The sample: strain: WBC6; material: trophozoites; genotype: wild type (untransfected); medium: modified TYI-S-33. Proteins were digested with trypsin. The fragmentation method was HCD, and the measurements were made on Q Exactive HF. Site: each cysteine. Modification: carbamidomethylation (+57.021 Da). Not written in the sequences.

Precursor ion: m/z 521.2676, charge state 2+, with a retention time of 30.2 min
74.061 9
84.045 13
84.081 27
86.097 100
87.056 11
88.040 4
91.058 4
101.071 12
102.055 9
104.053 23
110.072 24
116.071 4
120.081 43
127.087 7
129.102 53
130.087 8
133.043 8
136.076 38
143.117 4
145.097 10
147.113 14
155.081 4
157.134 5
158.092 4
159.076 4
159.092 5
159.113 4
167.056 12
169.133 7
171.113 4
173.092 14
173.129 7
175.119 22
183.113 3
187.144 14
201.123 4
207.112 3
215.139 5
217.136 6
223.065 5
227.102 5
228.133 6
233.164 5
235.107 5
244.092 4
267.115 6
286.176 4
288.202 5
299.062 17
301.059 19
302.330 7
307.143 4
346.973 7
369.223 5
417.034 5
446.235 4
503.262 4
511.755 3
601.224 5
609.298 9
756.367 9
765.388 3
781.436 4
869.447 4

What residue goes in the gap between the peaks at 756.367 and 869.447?
The gap equals 113.080 and corresponds to leucine or isoleucine (L/I), which has a residue mass of 113.084.

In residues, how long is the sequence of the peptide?
Length: 9 residues.

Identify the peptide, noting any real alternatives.
TALFYAAER [0.90]

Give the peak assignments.
86.097 imm L/I, 120.081 imm F, 136.076 imm Y, 175.119 y1+, 173.092 b2+, 84.045 imm E-H2O, 145.097 a2+, 609.298 y5+, 756.367 y6+, 102.055 imm E, 74.061 a1+, 158.092 y1-NH3+, 286.176 b3+, 869.447 y7+, 155.081 b2-H2O+, 446.235 y4+